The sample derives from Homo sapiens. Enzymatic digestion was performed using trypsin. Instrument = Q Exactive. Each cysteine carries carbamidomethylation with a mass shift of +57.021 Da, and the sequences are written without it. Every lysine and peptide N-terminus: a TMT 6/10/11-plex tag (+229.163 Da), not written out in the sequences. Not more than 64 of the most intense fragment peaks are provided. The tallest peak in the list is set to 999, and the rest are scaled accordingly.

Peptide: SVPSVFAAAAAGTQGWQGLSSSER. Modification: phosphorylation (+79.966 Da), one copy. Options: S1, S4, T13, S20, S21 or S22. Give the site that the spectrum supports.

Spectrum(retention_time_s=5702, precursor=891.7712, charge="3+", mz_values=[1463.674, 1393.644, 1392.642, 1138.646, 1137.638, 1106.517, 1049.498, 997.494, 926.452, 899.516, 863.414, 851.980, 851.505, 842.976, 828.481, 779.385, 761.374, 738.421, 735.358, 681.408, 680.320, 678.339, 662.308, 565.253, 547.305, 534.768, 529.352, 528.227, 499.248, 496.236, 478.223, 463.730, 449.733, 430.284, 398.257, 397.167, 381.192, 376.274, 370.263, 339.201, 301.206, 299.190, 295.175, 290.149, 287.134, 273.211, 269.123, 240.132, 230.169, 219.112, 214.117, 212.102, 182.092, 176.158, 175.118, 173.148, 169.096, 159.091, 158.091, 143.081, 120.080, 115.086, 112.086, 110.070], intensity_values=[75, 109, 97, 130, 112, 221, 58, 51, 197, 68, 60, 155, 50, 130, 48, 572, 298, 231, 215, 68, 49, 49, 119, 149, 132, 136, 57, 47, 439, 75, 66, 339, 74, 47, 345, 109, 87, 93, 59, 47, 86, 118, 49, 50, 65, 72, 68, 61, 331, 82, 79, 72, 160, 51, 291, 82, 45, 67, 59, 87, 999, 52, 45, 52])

Judged by b1+ at 397.167 and b2+ at 496.236, the fit is to S1 and not to S4. The signal assigned to b1+ at 397.167, b5+ at 779.385 and b6+ at 926.452 is compatible with S1 and not with T13. Judged by y7+ at 735.358, b5+ at 779.385 and y10+ at 1106.517, the fit is to S1 and not to S20. The modification is assigned to S1: S(ph)VPSVFAAAAAGTQGWQGLSSSER.

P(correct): 99%
Matched peaks:
112.086: Imm-R-NH3
115.086: internal AA-CO
120.080: Imm-F
143.081: internal AA
158.091: y1-NH3+
159.091: Imm-W
175.118: y1+
214.117: internal AAA
219.112: internal FA
230.169: whole tag
287.134: y2-NH3+
290.149: internal FAA
397.167: b1+
398.257: b2-H3PO4+
478.223: y4+
496.236: b2+
565.253: y5+
662.308: b4-H2O+
678.339: y6+
680.320: b4+
681.408: b5-H3PO4+
735.358: y7+
761.374: b5-H2O+
779.385: b5+
828.481: b6-H3PO4+
863.414: y8+
899.516: b7-H3PO4+
926.452: b6+
997.494: b7+
1049.498: y9+
1106.517: y10+
1392.642: y13+
1393.644: y13+ M+1
1463.674: y14+